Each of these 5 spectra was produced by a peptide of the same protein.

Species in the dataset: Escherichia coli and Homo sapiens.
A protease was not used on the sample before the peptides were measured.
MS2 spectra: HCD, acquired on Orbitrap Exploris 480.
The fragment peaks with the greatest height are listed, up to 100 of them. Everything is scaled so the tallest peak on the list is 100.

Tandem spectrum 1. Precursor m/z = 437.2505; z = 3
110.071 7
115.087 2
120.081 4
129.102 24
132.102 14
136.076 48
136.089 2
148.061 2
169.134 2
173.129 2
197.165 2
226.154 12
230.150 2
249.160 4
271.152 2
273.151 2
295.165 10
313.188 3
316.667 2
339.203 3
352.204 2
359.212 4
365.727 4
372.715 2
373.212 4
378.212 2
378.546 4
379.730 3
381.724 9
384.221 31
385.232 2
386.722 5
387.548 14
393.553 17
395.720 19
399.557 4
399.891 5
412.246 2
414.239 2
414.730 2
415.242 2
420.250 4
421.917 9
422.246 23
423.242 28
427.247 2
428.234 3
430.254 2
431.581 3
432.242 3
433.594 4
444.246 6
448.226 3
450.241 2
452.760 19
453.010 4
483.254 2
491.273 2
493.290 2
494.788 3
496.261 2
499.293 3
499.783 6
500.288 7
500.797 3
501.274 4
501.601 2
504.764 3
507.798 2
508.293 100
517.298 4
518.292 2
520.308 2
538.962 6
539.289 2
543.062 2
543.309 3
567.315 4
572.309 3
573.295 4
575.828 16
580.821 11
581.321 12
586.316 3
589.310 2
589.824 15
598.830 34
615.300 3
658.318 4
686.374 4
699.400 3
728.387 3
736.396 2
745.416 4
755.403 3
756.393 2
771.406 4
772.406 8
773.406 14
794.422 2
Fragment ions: [(132.102, "y1 +I"), (295.165, "y2 +Y"), (520.308, "y4 +PK"), (271.152, "b2 +NR"), (427.247, "b3 +R"), (352.204, "b5²⁺ +YL"), (395.720, "b6²⁺ +S"), (444.246, "b7²⁺ +P"), (508.293, "b8²⁺ +K"), (589.824, "b9²⁺ +Y"), (572.309, "b4-H2O"), (573.295, "b4-NH3"), (686.374, "b5-NH3"), (773.406, "b6-NH3"), (499.293, "b8-H2O²⁺"), (499.783, "b8-NH3²⁺"), (580.821, "b9-H2O²⁺"), (313.188, "internal SPK"), (136.076, "imm Y"), (500.288, "b8-NH3²⁺+i"), (581.321, "b9-H2O²⁺+i")]
Proposed peptide: NRRYLSPKYI - 99%

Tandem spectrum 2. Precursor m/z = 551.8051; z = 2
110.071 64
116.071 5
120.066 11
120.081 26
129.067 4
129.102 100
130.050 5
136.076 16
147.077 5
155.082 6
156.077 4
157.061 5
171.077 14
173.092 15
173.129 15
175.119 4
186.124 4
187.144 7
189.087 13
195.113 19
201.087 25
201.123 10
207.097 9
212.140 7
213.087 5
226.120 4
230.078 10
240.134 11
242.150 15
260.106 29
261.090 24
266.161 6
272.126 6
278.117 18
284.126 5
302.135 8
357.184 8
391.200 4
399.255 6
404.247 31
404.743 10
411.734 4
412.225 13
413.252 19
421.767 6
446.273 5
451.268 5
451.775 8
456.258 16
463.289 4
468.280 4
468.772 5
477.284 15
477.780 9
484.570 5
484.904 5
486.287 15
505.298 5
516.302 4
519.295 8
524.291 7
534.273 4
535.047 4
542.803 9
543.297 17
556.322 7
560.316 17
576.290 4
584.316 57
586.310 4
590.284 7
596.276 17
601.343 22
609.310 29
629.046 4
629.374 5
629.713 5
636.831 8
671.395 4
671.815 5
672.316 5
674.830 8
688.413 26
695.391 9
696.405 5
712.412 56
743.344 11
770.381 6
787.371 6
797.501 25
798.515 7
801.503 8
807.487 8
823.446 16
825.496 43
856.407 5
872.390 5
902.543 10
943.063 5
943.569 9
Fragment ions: [(278.117, "y2 +QM"), (391.200, "y3 +L"), (519.295, "y4 +K"), (357.184, "b3 +RAE"), (456.258, "b4 +V"), (584.316, "b5 +Q"), (712.412, "b6 +K"), (825.496, "b7 +L"), (413.252, "b7²⁺"), (477.284, "b8²⁺ +Q"), (260.106, "y2-H2O"), (261.090, "y2-NH3"), (695.391, "b6-NH3"), (807.487, "b7-H2O"), (404.247, "b7-H2O²⁺"), (404.743, "b7-NH3²⁺"), (468.280, "b8-H2O²⁺"), (468.772, "b8-NH3²⁺"), (556.322, "a5"), (797.501, "a7"), (542.803, "prec-H2O²⁺"), (543.297, "prec-NH3²⁺")]
Proposed peptide: RAEVQKLQM - 99%

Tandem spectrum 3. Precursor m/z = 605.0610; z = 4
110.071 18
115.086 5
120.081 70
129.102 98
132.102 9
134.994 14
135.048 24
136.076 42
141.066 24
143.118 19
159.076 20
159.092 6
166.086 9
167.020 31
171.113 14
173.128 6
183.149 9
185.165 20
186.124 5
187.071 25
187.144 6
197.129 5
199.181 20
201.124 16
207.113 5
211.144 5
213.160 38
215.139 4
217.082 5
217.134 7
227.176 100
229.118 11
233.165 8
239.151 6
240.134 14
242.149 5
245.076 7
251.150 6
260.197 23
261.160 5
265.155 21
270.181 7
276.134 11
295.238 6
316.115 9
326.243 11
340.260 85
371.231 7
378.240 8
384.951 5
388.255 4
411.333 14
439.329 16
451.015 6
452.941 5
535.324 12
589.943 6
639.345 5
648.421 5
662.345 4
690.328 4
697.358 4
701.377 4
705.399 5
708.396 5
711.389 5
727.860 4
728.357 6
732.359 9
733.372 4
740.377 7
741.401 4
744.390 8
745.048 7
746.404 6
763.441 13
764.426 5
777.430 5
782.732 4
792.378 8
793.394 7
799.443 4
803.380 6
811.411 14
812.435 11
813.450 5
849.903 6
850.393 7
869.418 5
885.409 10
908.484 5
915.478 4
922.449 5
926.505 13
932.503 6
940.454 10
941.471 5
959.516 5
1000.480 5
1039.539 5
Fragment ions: [(132.102, "y1 +L"), (260.197, "y2 +K"), (388.255, "y3 +Q"), (535.324, "y4 +F"), (763.441, "y6 +DI"), (926.505, "y7 +Y"), (701.377, "y17³⁺"), (744.390, "y18³⁺ +E"), (782.732, "y19³⁺ +D"), (187.071, "b2 +AD"), (316.115, "b3 +E"), (803.380, "b7"), (885.409, "b15²⁺"), (371.231, "y3-NH3"), (746.404, "y6-NH3"), (908.484, "y7-H2O"), (159.076, "a2"), (120.081, "imm F"), (136.076, "imm Y")]
Proposed peptide: ADEMLSRGFKDQIYDIFQKL - 99%

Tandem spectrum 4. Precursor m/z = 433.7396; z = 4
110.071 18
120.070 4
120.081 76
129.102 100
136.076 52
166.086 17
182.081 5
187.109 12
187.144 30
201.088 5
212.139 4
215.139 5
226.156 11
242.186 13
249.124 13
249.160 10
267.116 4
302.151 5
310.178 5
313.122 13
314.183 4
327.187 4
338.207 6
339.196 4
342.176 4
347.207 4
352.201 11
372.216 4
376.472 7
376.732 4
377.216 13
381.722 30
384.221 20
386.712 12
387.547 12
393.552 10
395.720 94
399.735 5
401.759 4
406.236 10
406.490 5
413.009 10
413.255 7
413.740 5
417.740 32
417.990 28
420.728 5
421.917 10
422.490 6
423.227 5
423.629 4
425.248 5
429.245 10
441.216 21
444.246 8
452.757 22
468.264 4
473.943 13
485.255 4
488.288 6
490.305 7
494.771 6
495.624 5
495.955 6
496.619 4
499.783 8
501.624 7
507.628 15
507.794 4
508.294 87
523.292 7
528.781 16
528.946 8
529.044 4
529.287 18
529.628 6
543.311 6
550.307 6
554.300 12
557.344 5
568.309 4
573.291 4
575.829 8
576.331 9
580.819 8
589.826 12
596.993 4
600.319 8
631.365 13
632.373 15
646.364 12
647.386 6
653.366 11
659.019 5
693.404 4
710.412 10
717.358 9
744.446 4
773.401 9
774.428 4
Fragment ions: [(166.086, "y1 +F"), (313.122, "y2 +M(+15.99)"), (441.216, "y3 +K"), (554.300, "y4 +I"), (717.358, "y5 +Y"), (423.227, "y6²⁺ +K"), (352.201, "b5²⁺"), (395.720, "b6²⁺ +S"), (444.246, "b7²⁺ +P"), (508.294, "b8²⁺ +K"), (339.196, "b8³⁺"), (589.826, "b9²⁺ +Y"), (393.552, "b9³⁺"), (646.364, "b10²⁺ +I"), (710.412, "b11²⁺ +K"), (473.943, "b11³⁺"), (249.124, "y2-CH4SO"), (377.216, "y3-CH4SO"), (653.366, "y5-CH4SO"), (573.291, "b4-NH3"), (773.401, "b6-NH3"), (386.712, "b6-H2O²⁺"), (499.783, "b8-NH3²⁺"), (580.819, "b9-H2O²⁺"), (417.740, "prec-CH4SO⁴⁺"), (226.156, "internal PK"), (242.186, "internal IK"), (120.081, "imm F"), (136.076, "imm Y"), (417.990, "prec-CH4SO⁴⁺+i")]
Proposed peptide: NRRYLSPKYIKM(+15.99)F - 99%

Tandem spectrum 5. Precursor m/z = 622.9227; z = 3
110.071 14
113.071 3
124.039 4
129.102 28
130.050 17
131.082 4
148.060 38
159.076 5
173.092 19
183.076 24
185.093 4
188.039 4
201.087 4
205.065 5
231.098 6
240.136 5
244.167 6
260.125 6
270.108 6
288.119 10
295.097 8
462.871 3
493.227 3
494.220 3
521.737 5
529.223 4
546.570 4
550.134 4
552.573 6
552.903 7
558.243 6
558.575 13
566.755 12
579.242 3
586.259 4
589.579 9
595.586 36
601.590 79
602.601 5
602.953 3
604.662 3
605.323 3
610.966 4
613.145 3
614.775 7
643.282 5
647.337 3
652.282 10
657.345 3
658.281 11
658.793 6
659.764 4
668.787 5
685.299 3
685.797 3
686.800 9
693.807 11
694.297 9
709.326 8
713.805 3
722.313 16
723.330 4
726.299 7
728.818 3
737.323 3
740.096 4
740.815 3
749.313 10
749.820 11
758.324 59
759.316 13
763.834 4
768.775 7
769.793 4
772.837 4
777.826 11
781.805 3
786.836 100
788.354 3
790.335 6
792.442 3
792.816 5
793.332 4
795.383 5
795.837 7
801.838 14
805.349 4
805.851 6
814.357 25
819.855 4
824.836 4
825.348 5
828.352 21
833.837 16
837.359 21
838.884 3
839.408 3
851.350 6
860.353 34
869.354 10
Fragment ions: [(148.060, "y1 +E"), (295.097, "y2 +M(+15.99)"), (668.787, "y12²⁺"), (726.299, "y13²⁺ +D"), (790.335, "y14²⁺ +Q"), (833.837, "y15²⁺ +S"), (869.354, "y16²⁺ +A"), (130.050, "b1 +(+42.01)-S"), (201.087, "b2 +A"), (288.119, "b3 +S"), (566.755, "b10²⁺"), (652.282, "b12²⁺ +NG"), (758.324, "b14²⁺ +PD"), (786.836, "b15²⁺ +G"), (860.353, "b16²⁺ +M(+15.99)"), (231.098, "y2-CH4SO"), (659.764, "y12-H2O²⁺"), (694.297, "y13-CH4SO²⁺"), (781.805, "y14-NH3²⁺"), (801.838, "y15-CH4SO²⁺"), (824.836, "y15-H2O²⁺"), (837.359, "y16-CH4SO²⁺"), (183.076, "b2-H2O"), (270.108, "b3-H2O"), (558.243, "b10-NH3²⁺"), (614.775, "b11-H2O²⁺"), (643.282, "b12-H2O²⁺"), (749.313, "b14-H2O²⁺"), (749.820, "b14-NH3²⁺"), (777.826, "b15-H2O²⁺"), (851.350, "b16-H2O²⁺"), (173.092, "a2"), (260.125, "a3"), (601.590, "prec-CH4SO³⁺"), (131.082, "internal AS-CO"), (159.076, "internal AS"), (205.065, "internal GM(+15.99)")]
Proposed peptide: (+42.01)-SASQDSRSRDNGPDGM(+15.99)E - 99%

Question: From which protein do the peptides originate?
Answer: Eukaryotic initiation factor 4A-I (EIF4A1, P60842, Homo sapiens).

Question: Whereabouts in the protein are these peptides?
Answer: SASQDSRSRDNGPDGME (2-18), RAEVQKLQM (141-149), NRRYLSPKYI (167-176), NRRYLSPKYIKMF (167-179), ADEMLSRGFKDQIYDIFQKL (184-203).

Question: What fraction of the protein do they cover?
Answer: 59 of the 406 residues, or 15%.